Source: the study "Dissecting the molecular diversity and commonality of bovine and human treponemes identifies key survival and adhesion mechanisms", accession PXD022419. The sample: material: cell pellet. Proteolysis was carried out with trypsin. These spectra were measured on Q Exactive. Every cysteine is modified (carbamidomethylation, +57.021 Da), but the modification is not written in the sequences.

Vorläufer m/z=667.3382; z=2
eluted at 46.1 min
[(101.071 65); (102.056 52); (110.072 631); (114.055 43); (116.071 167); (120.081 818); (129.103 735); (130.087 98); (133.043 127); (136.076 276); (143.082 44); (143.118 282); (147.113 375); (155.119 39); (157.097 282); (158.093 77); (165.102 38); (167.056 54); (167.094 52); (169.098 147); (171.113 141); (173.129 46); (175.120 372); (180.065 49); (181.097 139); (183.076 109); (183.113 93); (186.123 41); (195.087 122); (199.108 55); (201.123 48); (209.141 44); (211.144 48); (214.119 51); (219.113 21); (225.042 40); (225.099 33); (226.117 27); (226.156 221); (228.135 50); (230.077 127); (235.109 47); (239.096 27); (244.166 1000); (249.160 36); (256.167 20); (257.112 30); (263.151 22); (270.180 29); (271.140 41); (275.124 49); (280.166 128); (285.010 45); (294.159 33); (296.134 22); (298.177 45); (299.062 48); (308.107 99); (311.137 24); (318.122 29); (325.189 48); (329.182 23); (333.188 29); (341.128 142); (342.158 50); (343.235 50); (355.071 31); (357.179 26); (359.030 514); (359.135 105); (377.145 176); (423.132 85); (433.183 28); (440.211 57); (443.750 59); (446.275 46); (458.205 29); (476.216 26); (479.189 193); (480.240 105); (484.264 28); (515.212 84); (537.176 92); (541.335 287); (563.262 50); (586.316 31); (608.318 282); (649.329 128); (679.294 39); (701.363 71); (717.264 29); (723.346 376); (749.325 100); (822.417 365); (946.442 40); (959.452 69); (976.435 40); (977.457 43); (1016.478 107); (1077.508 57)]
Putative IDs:
#1 GLFGHVDFNTAR (secure)
Modifications: none
Molecular formula: C60H88N18O17
Monoisotopic mass: 1332.6575 Da
Intensity explained: 31%
Bond coverage: 6 of 11
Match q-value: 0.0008
From protein: DUF2225 domain-containing protein (HMPREF9195_01828, A0AA87TED6)
Location: 112-123
Precursor neutral mass: 1332.662 Da
Annotated peaks:
- 175.12: y1
- 608.32: y5
- 723.35: y6
- 822.42: y7
- 480.24: y8++
- 171.11: b2
- 158.09: y1-NH3
- 143.12: a2
- 294.16: GHV internal
- 342.16: FGH internal
- 377.15: DFN internal
- 476.22: VDFN internal
- 110.07: Imm-H
- 120.08: Imm-F